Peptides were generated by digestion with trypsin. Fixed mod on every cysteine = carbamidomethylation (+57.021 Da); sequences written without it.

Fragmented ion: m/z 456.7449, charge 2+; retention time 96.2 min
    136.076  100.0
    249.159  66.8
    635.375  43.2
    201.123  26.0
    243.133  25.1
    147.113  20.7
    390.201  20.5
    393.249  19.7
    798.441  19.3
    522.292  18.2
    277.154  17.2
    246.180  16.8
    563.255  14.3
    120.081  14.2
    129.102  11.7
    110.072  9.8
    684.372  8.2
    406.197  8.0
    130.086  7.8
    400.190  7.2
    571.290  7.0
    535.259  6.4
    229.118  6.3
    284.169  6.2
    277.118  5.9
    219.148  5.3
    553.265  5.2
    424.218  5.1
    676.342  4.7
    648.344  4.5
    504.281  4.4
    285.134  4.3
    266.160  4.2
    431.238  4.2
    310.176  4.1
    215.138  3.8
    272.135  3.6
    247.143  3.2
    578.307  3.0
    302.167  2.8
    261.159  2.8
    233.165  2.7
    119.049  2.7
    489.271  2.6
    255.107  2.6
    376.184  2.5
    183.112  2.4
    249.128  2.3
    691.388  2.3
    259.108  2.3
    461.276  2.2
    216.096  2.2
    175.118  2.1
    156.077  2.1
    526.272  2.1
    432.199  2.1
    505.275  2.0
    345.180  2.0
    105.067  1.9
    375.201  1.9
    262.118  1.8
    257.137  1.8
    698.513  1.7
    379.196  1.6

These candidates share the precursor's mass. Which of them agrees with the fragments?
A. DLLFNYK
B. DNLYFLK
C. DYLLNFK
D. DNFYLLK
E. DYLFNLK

Candidate A. The counts of b and y ions that match are 7 for A, 1 for B, 3 for C, 1 for D and 2 for E.

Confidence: 99%
Peak labels: imm. F at 120.081; y1-H2O+ at 129.102; y1-NH3+ at 130.086; imm. Y at 136.076; y1+ at 147.113; a2+ at 201.123; b2+ at 229.118; y2+ at 310.176; LFN internal at 375.201; y3+ at 424.218; a4+ at 461.276; b4+ at 489.271; y4+ at 571.290; y5+ at 684.372
Probable co-eluting peptide: DRQYLLFFHK, charge 3, m/z 456.25; its peaks: b2+ at 272.135; y3+ at 431.238; b4+ at 563.255; y4+ at 578.307; b5+ at 676.342; y5+ at 691.388